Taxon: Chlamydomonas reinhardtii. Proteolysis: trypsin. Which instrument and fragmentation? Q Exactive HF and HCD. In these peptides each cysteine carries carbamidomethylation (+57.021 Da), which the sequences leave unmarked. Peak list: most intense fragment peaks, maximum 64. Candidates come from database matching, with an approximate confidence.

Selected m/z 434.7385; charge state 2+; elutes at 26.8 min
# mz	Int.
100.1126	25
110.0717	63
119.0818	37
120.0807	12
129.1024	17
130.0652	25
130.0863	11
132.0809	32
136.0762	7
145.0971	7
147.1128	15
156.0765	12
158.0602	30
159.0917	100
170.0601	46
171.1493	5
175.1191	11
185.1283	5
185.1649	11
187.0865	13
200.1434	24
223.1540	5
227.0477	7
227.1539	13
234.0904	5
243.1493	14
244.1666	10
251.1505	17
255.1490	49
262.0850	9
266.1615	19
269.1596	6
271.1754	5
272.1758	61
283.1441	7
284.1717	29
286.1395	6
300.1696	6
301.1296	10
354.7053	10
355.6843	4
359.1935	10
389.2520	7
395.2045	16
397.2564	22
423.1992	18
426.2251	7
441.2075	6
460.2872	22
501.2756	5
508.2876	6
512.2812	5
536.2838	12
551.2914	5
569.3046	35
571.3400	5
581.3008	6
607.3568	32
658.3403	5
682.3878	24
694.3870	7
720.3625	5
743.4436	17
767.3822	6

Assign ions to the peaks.
147.1128 = y1 +K, 284.1717 = y2 +H, 397.2564 = y3 +L, 512.2812 = y4 +D, 569.3046 = y5 +G, 682.3878 = y6 +L, 300.1696 = b2 +WL, 129.1024 = y1-H2O, 130.0863 = y1-NH3, 266.1615 = y2-H2O, 551.2914 = y5-H2O, 272.1758 = a2, 426.2251 = parent-NH3²⁺, 286.1395 = internal LGD, 423.1992 = internal GDLH, 110.0717 = H immonium, 159.0917 = W immonium

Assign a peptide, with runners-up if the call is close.
WLGDLHK
Certainty: 99%
Other possibilities: none

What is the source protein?
Dynein alpha chain, flagellar outer arm (ODA11, Q39610), residues 318 to 324; it is shared, with other genes numbering 1.

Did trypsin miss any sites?
None.

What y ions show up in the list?
y1, y2, y3, y4, y5 and y6.

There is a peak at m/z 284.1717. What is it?
Peak at m/z 284.1717, assigned y2: the last 2 residues (HK), charge 1+.